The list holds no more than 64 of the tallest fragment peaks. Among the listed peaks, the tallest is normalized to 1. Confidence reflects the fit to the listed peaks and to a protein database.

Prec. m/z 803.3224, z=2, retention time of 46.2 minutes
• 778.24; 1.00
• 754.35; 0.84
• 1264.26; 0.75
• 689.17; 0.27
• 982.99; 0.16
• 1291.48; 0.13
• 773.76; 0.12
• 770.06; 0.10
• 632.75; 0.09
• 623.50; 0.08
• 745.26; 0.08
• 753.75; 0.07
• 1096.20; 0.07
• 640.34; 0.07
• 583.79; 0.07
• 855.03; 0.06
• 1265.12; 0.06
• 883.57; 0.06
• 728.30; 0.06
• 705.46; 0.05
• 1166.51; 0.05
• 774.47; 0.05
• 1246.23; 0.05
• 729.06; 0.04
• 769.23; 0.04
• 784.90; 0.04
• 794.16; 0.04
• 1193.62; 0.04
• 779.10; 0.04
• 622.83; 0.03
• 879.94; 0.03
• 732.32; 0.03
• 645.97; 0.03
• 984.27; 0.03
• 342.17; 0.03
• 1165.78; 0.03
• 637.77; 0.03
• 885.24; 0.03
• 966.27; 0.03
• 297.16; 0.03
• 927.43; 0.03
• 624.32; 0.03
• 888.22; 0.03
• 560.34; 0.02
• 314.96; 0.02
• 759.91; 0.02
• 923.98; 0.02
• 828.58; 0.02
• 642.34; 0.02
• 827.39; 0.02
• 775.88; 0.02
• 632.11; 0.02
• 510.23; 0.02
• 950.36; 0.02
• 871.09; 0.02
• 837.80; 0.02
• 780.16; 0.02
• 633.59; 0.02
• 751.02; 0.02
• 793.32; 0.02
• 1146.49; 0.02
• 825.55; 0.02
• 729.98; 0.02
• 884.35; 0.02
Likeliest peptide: DILPAIKDDT(+79.97)ES(+79.97)E
Probability: 99%
PTMs: phosphorylation on T10 and phosphorylation on S12
Precursor mass error: +2.7 ppm
Intensity explained: 51%
Backbone bonds with an ion: 6 of 12
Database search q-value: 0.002
Source protein: Putative uncharacterized protein TRPC5OS homolog (Trpc5os, Q3UHV4)
Location: 98-110
Measured neutral mass: 1604.630 Da
Order not fixed by the main ion series: D1-I2, P4-A5, D8-E11, S12-E13
Ion assignments:
314.96: y2
855.03: y6
982.99: y7
1096.20: y8
1264.26: y10
632.75: y10(2+)
689.17: y11(2+)
342.17: b3
510.23: b5
1291.48: b11
885.24: y7-H3PO4
1246.23: y10-H2O
1193.62: b11-H3PO4
623.50: y10-H2O(2+) or b6
754.35: p-H3PO4(2+)
794.16: p-H2O(2+)
1265.12: y10 iso1

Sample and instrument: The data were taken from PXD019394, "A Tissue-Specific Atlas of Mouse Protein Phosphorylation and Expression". The sample under study is from Mus musculus. Recorded for this sample: run type: fraction series; material: testis; extract: phosphopeptides, SCX-IMAC enrichment; fraction: 2. Cleavage enzyme: trypsin. Setup: LTQ Orbitrap, CID. Fragments were measured at unit resolution, so match them within 0.5 m/z.